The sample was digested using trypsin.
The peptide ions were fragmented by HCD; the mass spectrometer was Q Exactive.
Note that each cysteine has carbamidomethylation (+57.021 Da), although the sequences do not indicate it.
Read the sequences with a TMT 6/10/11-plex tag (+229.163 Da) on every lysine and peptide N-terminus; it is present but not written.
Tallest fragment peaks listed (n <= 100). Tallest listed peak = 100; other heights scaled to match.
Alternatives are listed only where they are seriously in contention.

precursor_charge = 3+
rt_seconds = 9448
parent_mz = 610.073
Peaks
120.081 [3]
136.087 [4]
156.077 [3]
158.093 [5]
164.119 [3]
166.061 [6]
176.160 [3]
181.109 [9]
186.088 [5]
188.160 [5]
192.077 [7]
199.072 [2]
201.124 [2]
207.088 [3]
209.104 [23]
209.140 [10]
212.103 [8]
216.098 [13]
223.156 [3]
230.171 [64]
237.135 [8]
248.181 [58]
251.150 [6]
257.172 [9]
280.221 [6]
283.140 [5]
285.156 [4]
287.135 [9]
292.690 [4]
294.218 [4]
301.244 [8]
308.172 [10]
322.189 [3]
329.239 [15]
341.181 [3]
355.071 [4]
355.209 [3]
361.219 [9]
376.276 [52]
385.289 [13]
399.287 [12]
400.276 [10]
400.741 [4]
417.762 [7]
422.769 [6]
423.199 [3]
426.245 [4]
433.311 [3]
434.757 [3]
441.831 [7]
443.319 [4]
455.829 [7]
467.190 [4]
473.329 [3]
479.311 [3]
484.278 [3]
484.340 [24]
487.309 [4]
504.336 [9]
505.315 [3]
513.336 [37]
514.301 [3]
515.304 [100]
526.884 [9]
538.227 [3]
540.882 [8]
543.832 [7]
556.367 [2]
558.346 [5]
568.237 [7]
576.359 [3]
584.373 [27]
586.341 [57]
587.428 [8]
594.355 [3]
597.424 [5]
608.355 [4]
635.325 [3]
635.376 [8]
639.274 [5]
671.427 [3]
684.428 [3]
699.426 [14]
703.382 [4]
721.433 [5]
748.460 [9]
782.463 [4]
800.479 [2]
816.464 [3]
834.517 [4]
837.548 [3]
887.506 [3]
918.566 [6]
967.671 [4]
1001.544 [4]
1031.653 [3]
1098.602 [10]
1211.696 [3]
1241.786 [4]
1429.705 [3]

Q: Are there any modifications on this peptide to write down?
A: Nope.

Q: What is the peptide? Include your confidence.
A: KPIIGILMQK
Assignment confidence: 99%
Next best: none

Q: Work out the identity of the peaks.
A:
mz,ion
376.28,y1
504.34,y2
635.38,y3
748.46,y4
918.57,y6
1031.65,y7
1241.79,y9
587.43,b1
294.22,b1^2
399.29,b3^2
455.83,b4^2
967.67,b5
484.34,b5^2
540.88,b6^2
597.42,b7^2
487.31,y2-NH3
230.17,cleaved tag

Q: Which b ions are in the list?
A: b1, b3, b4, b5, b6 and b7.

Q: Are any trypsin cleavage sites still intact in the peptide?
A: No site was missed.

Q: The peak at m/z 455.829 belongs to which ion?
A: Peak at m/z 455.829, assigned b4^2: the first 4 residues (KPII), charge 2+.